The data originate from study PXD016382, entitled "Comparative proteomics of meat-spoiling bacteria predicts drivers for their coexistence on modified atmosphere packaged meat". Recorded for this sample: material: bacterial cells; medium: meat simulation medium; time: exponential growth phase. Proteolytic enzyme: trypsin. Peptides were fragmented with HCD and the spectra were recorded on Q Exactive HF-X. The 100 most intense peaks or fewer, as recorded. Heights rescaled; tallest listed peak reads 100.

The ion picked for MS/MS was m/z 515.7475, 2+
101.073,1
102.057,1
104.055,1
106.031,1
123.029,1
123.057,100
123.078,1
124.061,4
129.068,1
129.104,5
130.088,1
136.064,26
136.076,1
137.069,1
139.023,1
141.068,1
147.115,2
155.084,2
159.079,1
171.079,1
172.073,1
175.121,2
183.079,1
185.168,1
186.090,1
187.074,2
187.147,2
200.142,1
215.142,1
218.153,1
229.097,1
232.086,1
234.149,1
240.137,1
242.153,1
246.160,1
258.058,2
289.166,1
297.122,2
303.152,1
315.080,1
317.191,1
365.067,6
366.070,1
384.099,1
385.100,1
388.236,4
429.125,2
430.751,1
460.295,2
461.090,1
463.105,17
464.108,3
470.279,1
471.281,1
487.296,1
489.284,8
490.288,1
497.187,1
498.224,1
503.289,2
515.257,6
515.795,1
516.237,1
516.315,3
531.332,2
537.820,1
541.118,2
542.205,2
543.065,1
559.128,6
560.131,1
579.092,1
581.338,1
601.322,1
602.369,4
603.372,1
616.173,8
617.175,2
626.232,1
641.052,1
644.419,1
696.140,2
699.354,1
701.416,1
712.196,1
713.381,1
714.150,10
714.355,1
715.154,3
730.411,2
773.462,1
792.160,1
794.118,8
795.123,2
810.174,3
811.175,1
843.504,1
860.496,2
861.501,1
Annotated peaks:
175.121	y(1)
246.160	y(2)
388.236	y(4)
489.284	y(5)
602.369	y(6)
258.058	b(3)
315.080	b(4)
429.125	b(5)
542.205	b(6)
626.232	b(7)-NH3
490.288	y(5)+i
603.372	y(6)+i
Top candidate: C[Pyro-carbamidomethyl]GGGNITAAAR (confidence 0.40)
Measured neutral mass: 1029.480 Da